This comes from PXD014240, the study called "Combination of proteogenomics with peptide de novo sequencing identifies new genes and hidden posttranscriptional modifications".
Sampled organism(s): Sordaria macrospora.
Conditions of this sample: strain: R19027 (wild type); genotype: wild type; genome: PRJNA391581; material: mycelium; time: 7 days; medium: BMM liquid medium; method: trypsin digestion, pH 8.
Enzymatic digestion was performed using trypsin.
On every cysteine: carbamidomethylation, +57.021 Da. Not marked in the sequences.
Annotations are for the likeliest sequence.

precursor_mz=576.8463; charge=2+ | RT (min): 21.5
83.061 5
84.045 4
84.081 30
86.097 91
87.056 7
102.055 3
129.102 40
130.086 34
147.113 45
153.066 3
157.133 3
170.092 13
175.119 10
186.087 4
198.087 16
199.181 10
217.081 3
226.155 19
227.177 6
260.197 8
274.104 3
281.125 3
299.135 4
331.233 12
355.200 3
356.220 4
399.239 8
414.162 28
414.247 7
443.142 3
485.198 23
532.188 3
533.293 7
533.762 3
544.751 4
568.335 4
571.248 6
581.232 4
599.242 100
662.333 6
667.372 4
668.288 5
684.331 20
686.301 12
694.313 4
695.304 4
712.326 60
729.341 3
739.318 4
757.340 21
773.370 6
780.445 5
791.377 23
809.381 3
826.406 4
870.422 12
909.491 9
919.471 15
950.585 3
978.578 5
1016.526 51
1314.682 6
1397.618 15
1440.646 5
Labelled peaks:
y1	175.12
y4	414.25
y7²⁺	399.24
b2	227.18
b3	356.22
b9	978.58
y6-NH3	667.37
y7-NH3	780.45
y8-NH3	909.49
a2	199.18
a9	950.59
parent-NH3²⁺	568.34
immonium E-H2O	84.05
immonium L/I	86.10
immonium N	87.06
immonium E	102.06
Putative peptide: ILELNRPAAR
How sure: 90%
Matched intensity: 20% | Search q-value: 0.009 | Protein: Uncharacterized protein (SMACR_05937, A0A8S8ZE80) | Taxon: Sordaria macrospora | Precursor neutral mass: 1151.678 Da